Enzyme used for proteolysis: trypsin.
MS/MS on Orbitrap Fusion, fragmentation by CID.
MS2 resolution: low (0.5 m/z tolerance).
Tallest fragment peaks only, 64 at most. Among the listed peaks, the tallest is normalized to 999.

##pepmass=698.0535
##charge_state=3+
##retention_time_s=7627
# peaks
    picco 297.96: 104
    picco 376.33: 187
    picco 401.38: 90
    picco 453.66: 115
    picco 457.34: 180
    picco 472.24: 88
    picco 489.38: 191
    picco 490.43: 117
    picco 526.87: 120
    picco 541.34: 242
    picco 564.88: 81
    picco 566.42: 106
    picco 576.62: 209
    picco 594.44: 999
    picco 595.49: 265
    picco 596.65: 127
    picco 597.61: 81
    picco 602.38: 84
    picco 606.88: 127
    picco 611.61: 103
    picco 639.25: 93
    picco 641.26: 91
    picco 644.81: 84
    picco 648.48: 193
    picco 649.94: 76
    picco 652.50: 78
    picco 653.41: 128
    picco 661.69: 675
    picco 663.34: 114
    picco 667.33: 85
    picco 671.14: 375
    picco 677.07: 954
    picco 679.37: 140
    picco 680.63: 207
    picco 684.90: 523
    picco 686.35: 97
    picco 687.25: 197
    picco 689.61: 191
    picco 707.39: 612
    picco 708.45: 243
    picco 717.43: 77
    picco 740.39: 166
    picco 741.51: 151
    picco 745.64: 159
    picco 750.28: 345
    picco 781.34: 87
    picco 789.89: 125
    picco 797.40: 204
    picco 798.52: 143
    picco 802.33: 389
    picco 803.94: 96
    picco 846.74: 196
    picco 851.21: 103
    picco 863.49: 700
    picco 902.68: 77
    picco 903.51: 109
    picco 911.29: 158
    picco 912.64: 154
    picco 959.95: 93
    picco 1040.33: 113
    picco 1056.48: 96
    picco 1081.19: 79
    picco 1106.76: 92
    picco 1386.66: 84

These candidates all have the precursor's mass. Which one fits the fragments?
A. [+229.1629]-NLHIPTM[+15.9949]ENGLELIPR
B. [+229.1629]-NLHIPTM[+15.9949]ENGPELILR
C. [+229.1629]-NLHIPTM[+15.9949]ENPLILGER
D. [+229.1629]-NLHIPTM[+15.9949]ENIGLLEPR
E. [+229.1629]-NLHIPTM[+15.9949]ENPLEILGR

B, peptide [+229.1629]-NLHIPTM[+15.9949]ENGPELILR. b and y ion matches: 15 for A, 19 for B, 13 for C, 17 for D and 13 for E.

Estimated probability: 0.99
Peak identities: 297.96 (b3(2+)), 401.38 (y3), 457.34 (b2), 526.87 (b7(2+)), 566.42 (a3), 594.44 (y10(2+) or b3), 639.25 (b9-H2O(2+)), 644.81 (y11(2+)), 648.48 (b9(2+)), 677.07 (b10(2+)), 679.37 (a4), 707.39 (b4), 708.45 (b4+i), 740.39 (y6), 750.28 (y13(2+)), 789.89 (b12(2+)), 797.40 (y7), 846.74 (b13(2+)), 902.68 (b14(2+)), 911.29 (y8), 959.95 (b15(2+)), 1040.33 (y9)